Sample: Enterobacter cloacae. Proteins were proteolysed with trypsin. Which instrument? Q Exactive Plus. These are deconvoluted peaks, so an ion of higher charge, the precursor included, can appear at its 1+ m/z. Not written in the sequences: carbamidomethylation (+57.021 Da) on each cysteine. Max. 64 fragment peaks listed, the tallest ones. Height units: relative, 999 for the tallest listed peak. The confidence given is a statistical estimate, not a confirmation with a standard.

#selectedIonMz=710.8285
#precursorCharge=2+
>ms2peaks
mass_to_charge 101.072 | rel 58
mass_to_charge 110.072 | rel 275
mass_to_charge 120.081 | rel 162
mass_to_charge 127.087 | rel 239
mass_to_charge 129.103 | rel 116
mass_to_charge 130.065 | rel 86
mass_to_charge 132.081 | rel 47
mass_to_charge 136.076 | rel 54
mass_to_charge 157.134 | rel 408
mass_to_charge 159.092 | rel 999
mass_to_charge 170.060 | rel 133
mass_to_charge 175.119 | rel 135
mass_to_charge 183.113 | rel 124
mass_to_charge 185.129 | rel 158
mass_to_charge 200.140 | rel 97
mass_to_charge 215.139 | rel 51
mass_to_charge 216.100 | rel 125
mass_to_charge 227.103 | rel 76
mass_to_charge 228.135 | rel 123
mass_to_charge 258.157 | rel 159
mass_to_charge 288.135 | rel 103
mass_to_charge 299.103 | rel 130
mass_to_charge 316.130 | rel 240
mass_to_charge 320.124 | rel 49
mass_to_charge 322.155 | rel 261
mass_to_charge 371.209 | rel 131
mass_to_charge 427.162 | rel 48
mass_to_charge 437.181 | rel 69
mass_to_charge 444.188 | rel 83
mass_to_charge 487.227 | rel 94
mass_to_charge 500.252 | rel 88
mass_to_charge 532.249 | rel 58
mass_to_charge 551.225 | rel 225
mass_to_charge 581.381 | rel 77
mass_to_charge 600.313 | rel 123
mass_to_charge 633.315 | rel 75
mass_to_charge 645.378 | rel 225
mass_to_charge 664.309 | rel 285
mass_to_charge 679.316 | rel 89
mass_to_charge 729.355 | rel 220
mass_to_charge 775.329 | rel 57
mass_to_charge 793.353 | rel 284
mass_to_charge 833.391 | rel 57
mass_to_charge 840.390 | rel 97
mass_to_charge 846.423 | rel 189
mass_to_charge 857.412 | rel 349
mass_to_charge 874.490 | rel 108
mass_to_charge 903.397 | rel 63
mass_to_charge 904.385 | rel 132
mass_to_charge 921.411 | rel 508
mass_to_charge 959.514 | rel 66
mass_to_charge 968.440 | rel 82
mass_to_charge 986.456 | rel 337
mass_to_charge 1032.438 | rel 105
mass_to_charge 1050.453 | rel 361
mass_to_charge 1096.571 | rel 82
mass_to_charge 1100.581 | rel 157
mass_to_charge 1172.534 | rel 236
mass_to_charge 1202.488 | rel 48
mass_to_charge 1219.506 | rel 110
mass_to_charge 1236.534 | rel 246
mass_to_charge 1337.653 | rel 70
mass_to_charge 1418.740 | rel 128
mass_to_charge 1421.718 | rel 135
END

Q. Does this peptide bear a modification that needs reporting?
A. The answer is yes: oxidation on M10.

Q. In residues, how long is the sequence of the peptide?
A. Peptide length = 11 residues.

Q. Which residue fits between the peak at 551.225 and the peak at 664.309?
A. The gap is 113.084, which matches leucine or isoleucine (L/I), residue mass 113.084.

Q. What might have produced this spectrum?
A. AIWEQELNDM(ox)R
Confidence in the match: 99%

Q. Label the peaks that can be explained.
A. y1 175.119, y2 322.155, y3 437.181, y4 551.225, y5 664.309, y6 793.353, y7 921.411, y8 1050.453, y9 1236.534, b2 185.129, b3 371.209, b4 500.252, y2-CH4SO 258.157, y4-CH4SO 487.227, y5-CH4SO 600.313, y6-CH4SO 729.355, y7-CH4SO 857.412, y7-H2O 903.397, y7-NH3 904.385, y8-CH4SO 986.456, y8-H2O 1032.438, y9-CH4SO 1172.534, y9-NH3 1219.506, a2 157.134, internal LN-CO 200.140, internal LN 228.135, internal WE-CO 288.135, internal WE 316.130, internal WEQ 444.188, Q immonium 101.072, W immonium 159.092

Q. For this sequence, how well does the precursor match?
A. The m/z calculates to 710.8299, so the error is -2.0 ppm.

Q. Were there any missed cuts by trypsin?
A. Count: 0.